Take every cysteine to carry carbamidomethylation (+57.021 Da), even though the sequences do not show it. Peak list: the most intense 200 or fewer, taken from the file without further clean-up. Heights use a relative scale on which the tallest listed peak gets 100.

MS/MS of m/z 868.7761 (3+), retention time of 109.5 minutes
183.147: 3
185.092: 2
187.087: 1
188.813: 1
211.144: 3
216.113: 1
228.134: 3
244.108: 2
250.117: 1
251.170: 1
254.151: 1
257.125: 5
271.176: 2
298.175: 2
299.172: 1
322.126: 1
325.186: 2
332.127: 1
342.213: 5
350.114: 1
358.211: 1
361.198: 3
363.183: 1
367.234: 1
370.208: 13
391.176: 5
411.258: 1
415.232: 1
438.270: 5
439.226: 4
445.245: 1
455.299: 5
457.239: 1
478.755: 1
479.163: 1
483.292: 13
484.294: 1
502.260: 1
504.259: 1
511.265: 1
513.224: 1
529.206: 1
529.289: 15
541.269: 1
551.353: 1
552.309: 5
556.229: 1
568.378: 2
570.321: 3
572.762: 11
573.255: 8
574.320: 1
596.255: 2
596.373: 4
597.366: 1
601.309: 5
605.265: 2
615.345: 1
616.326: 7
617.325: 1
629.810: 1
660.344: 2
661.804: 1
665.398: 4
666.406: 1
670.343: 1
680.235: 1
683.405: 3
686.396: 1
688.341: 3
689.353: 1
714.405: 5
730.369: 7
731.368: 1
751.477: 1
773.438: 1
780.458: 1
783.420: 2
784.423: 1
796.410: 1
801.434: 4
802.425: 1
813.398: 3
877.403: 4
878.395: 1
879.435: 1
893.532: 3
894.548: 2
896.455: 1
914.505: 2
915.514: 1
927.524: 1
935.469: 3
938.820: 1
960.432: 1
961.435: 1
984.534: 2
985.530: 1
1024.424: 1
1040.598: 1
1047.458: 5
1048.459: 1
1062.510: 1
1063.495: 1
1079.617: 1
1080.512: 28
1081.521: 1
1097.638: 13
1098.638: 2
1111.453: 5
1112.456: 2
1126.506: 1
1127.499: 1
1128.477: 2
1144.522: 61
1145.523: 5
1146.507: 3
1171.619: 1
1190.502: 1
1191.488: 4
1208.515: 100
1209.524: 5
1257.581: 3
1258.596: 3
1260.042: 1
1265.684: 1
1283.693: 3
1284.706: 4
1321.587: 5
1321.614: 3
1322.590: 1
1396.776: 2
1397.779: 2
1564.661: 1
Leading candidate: LGGAAILSPIFGWLPSM[Oxidation]M[Oxidation]NSPAWR (confidence 0.99)
Calculated monoisotopic mass: 2603.3029 Da
Error: +1.4 ppm
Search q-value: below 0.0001
Source protein: Importin N-terminal domain-containing protein (SMACR_03526, A0A8S9A677)
Position in protein: 363-386
Observed mass: 2603.306 Da
Explained peaks: internal PI-CO (183.147), internal SP (185.092), internal PI (211.144), internal GW-CO (216.113), b3 (228.134), internal GW (244.108), internal GGAA (257.125), a4 (271.176), internal LSP (298.175), b4 (299.172), internal PSM[Oxidation] (332.127), a5 (342.213), internal PIF (358.211), y2 (361.198), b5 (370.208), internal FGW (391.176), internal ILSP (411.258), internal PIFG (415.232), internal SPIF (445.245), a6 (455.299), internal PSM[Oxidation]M[Oxidation] (479.163), b6 (483.292), b6 M+1 (484.294), internal IFGW (504.259), y4 (529.289), y9^2 (556.229), a7 (568.378), y10-NH3^2 (596.255), b7 (596.373), internal PIFGW (601.309), y5 (616.326), y5 M+1 (617.325), b8-H2O (665.398), b8-H2O M+1 (666.406), internal PSM[Oxidation]M[Oxidation]NS (680.235), b8 (683.405), y6 (730.369), y6 M+1 (731.368), b9 (780.458), y7-CH4SO (813.398), y7 (877.403), b10 (893.532), y8-CH4SO (960.432), y8-CH4SO M+1 (961.435), y8 (1024.424), b11 (1040.598), b12-H2O (1079.617), b12 (1097.638), b12 M+1 (1098.638), y9 (1111.453), y9 M+1 (1112.456), y10-CH4SO (1144.522), y10-CH4SO M+1 (1145.523), y10-H2O (1190.502), y10-NH3 (1191.488), y10 (1208.515), y10 M+1 (1209.524), b13-H2O (1265.684), b13 (1283.693), b13 M+1 (1284.706), y11 (1321.614), b14 (1396.776), b14 M+1 (1397.779)

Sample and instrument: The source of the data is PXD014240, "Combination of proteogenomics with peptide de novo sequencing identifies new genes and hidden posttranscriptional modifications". Sampled organism(s): Sordaria macrospora. Proteogenomics study refining the genome annotation of the model fungus Sordaria macrospora by combining database searches, six-frame translation and de novo peptide sequencing. Wild-type mycelium was grown in different media (BMM, CM, SWG) and for different times (2 to 7 days) to cover developmental and physiological states, including detection of A-to-I RNA editing events. Experimental condition: strain: R19027 (wild type); genotype: wild type; genome: PRJNA391581; material: mycelium; time: 7 days; medium: BMM liquid medium; method: trypsin digestion, pH 8. Digestion was done with trypsin.